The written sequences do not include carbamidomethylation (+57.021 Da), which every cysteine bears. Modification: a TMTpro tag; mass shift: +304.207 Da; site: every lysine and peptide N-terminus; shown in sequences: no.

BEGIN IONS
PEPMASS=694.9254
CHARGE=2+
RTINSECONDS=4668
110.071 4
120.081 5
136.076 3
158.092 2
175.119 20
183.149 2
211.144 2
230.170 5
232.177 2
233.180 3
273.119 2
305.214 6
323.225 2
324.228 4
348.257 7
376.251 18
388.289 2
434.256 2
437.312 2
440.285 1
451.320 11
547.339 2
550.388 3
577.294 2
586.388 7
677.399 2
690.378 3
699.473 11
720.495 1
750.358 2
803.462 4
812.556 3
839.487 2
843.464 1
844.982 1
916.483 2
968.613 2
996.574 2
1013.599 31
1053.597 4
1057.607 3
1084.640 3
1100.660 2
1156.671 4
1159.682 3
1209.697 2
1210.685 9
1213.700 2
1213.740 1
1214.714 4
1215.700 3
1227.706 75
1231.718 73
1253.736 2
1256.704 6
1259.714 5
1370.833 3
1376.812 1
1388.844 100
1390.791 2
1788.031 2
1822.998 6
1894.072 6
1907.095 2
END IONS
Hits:
  APILLSSLDR - secure
Modifications: only the fixed ones
Elemental formula: C56[13C]7H110N14[15N]2O18
Precursor mass error: +0.2 ppm
Intensity explained: 44%
Cleavages seen: 5 of 9
Source protein: Prostaglandin F2 receptor negative regulator (Ptgfrn, Q62786)
Order not fixed by the main ion series: P2-I3, S6-D9
Peak annotations:
ion	m/z
y1	175.119
y5	577.294
y6	690.378
y7	803.462
y9	1013.599
b1	376.251
b3	586.388
b4	699.473
b5	812.556
y1-NH3	158.092
y2-NH3	273.119
y9-NH3	996.574
b7-H2O	968.613
a1	348.257
precursor	1388.844
PIL internal	324.228
PILL internal	437.312
tag ion	305.214

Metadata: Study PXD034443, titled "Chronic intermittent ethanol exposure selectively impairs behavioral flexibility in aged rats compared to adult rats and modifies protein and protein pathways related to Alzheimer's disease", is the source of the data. Material from Rattus norvegicus was analysed. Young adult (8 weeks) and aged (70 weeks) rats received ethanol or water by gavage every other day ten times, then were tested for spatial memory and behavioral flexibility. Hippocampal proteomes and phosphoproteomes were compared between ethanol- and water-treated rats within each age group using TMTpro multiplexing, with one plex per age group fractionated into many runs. The sample: material: hippocampus; time: aged (70 weeks old at start); tmt mix: ethanol gavage and water gavage rats; fraction: 13. Protease used: trypsin. Measured on Q Exactive HF.